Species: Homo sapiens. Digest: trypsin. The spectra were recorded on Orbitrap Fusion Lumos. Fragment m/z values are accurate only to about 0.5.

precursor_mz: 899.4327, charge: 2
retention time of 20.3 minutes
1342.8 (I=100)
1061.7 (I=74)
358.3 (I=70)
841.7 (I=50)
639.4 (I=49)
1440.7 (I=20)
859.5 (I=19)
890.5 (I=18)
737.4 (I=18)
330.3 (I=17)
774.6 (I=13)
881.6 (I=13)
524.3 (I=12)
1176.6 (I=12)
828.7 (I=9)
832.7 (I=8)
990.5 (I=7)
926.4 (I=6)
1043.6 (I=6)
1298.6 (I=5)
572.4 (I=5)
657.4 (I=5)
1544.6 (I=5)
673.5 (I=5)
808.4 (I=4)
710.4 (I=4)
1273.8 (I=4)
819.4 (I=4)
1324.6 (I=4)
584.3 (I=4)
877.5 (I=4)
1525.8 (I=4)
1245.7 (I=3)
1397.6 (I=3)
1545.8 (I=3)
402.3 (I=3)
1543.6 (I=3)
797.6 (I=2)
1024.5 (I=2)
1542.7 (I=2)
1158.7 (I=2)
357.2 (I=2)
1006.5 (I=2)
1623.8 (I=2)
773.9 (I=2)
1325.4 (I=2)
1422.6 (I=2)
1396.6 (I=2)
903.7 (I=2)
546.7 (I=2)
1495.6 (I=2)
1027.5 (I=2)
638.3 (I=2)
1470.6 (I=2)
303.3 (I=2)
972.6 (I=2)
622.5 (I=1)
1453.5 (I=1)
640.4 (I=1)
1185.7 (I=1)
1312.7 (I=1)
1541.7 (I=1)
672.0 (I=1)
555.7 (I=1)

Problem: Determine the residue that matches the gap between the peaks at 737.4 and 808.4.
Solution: The interval measures 71.0 and matches alanine (A), residue mass 71.0.

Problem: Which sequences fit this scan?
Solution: [TMT6plex]-QPS[Phospho]DASETTGLVQR
Match probability: 99%
Also possible: none

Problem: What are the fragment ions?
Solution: 303.3: y2 | 402.3: y3 | 572.4: y5 | 673.5: y6 | 774.6: y7 | 990.5: y9 | 1061.7: y10 | 1176.6: y11 | 1440.7: y13 | 358.3: b1 | 737.4: b4 | 808.4: b5 | 1024.5: b7 | 1396.6: b11 | 1623.8: b13 | 972.6: y9-H2O | 1043.6: y10-H2O | 1158.7: y11-H2O | 1245.7: y12-H3PO4 | 1342.8: y13-H3PO4 | 524.3: b3-H3PO4 | 639.4: b4-H3PO4 | 710.4: b5-H3PO4 | 797.6: b6-H3PO4 | 877.5: b6-H2O | 926.4: b7-H3PO4 | 1006.5: b7-H2O | 1027.5: b8-H3PO4 | 1185.7: b10-H3PO4 | 1298.6: b11-H3PO4 | 1397.6: b12-H3PO4 | 1525.8: b13-H3PO4 | 330.3: a1 | 890.5: precursor-H2O++ | 640.4: b4-H3PO4 M+1

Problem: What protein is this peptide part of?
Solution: Rho guanine nucleotide exchange factor 11 (ARHGEF11, O15085), residues 33 to 46.

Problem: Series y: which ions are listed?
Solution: y2, y3, y5, y6, y7, y9, y10, y11 and y13.

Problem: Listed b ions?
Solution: b1, b4, b5, b7, b11 and b13.

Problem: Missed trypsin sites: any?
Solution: No site was missed.